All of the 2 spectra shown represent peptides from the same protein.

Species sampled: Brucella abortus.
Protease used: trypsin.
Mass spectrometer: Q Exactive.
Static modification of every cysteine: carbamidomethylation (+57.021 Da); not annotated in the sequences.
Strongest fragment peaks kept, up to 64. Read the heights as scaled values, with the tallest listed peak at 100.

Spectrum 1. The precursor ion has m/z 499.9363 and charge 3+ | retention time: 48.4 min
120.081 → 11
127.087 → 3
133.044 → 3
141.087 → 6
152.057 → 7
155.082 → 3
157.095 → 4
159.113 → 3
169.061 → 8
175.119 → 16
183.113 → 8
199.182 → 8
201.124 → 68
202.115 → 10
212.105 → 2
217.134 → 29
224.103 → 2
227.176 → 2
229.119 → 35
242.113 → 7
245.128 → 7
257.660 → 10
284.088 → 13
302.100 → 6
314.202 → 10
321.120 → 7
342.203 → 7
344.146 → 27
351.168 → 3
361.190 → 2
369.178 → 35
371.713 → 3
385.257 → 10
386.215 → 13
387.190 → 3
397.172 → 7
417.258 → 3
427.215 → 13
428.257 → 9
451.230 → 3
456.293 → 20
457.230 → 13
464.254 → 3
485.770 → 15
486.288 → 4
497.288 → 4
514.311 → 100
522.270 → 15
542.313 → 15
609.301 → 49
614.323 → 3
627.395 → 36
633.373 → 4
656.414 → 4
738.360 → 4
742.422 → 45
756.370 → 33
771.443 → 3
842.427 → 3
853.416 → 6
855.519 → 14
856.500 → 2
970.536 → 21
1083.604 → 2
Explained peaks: 169.061 b(2)-18, 199.182 internal II-28, 201.124 internal DI-28, 212.105 internal PN, 227.176 internal II, 229.119 internal DI, 257.660 y(4)^2, 284.088 b(3)-18, 302.100 b(3), 314.202 y(5)^2, 342.203 internal DII, 344.146 internal DID, 371.713 y(6)^2, 397.172 b(4)-18, 417.258 y(3), 428.257 y(7)^2, 457.230 internal DIID, 485.770 y(8)^2, 497.288 y(4)-17, 514.311 y(4), 542.313 y(9)^2, 627.395 y(5), 738.360 b(7)-18, 742.422 y(6), 970.536 y(8)
Possible sequences:
1. EGDIIDIDIPNRK - 99%
Apparently also in the isolation window: SGPFSAFER [z=2] - 175.119 y(1), 242.113 b(3), 451.230 y(3), 522.270 y(4), 609.301 y(5), 756.370 y(6), 853.416 y(7)

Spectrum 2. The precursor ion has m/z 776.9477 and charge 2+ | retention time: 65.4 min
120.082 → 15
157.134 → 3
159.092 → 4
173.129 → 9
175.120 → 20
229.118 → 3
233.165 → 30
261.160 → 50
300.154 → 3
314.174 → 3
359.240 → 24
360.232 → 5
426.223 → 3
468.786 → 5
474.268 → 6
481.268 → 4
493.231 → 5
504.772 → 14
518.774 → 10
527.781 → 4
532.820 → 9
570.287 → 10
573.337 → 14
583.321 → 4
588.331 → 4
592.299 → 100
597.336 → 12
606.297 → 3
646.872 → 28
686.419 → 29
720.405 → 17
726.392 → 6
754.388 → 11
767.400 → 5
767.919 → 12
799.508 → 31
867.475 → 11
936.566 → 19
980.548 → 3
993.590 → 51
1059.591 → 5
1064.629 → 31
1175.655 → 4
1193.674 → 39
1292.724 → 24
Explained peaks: 120.082 F immonium, 175.120 y(1), 229.118 internal VE, 233.165 a(2), 261.160 b(2), 300.154 internal VEA, 359.240 y(3), 360.232 b(3), 468.786 y(8)^2, 474.268 y(4), 532.820 y(10)^2, 573.337 y(5), 588.331 y(11)-18^2, 597.336 y(11)^2, 646.872 y(12)^2, 686.419 y(6), 720.405 y(13)^2, 726.392 a(7), 754.388 b(7), 799.508 y(7), 867.475 b(8), 936.566 y(8), 980.548 b(9), 993.590 y(9), 1064.629 y(10), 1175.655 y(11)-18, 1193.674 y(11), 1292.724 y(12)
Possible sequences:
1. LFVEAGHLIVDLAR - 99%

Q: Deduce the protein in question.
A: Dihydroxy-acid dehydratase (ilvD, Q57FS2).

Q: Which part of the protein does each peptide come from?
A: LFVEAGHLIVDLAR (231-244), EGDIIDIDIPNRK (543-555).

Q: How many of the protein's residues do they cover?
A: The sequence coverage is 27 of 611 residues, equal to 4%.